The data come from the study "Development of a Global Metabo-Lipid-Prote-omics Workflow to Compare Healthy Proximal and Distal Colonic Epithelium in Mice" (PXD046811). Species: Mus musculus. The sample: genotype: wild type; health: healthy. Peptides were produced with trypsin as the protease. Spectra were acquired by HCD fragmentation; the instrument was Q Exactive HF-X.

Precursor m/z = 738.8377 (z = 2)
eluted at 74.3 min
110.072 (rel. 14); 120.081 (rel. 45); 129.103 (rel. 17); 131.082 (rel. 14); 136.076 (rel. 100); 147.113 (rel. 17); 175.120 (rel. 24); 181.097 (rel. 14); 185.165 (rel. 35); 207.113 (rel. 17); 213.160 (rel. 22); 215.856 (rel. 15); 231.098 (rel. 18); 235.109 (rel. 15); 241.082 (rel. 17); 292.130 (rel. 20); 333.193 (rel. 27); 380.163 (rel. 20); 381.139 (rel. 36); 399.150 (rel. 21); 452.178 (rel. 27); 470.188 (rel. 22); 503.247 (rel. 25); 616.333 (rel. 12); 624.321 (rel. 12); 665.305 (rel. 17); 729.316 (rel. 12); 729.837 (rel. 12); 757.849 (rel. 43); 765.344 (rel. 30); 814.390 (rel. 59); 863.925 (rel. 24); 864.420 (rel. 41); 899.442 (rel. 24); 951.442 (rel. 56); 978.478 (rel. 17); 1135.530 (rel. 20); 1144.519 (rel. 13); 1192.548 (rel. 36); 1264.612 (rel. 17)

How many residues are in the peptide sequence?
12 amino acid residues.

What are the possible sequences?
FSYQSVTTDDWK (very high)

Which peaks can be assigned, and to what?
imm. Y 136.076 | y8 951.442 | imm. F 120.081 | y7 864.420 | y6 765.344 | y2 333.193 | b3-H2O 380.163 | y1-H2O 129.103 | y1 147.113 | y11²⁺ 665.305 | a2 207.113 | b2 235.109 | parent-H2O²⁺ 729.837

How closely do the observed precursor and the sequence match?
The expected m/z is 738.8357, making the error +2.7 ppm.

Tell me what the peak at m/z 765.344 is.
m/z 765.344: y6, the last 6 residues (TTDDWK), charge 1+.

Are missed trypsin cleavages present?
No.

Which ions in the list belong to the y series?
y1, y2, y6, y7, y8 and y11.